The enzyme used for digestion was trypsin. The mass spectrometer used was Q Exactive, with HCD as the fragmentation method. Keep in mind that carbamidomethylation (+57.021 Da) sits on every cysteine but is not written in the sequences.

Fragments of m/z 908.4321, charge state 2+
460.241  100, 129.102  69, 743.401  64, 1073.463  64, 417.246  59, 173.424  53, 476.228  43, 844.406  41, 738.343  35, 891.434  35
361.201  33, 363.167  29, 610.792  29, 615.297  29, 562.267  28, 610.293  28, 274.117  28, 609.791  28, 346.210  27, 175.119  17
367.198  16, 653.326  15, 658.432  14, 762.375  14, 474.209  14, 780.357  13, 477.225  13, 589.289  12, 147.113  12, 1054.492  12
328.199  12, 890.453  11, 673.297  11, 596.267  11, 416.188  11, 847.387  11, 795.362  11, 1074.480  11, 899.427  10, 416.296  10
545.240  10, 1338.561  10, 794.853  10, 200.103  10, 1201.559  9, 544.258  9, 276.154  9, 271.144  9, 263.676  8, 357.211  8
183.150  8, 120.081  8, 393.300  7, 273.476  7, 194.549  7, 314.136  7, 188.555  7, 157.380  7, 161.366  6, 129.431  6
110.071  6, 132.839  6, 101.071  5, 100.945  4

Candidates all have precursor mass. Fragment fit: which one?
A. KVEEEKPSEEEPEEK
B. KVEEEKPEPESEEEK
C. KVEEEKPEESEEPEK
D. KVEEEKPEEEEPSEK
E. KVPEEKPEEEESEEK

D, KVEEEKPEEEEPSEK.

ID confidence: firm
Matched peaks: 129.102 -> y1-H2O | 147.113 -> y1 | 276.154 -> y2 | 314.136 -> int. EPS | 357.211 -> b3 | 460.241 -> y4 | 589.289 -> y5 | 615.297 -> b5 | 743.401 -> b6 | 794.853 -> y13^2 | 795.362 -> y13^2+i | 899.427 -> p-H2O^2 | 1073.463 -> y9 | 1201.559 -> y10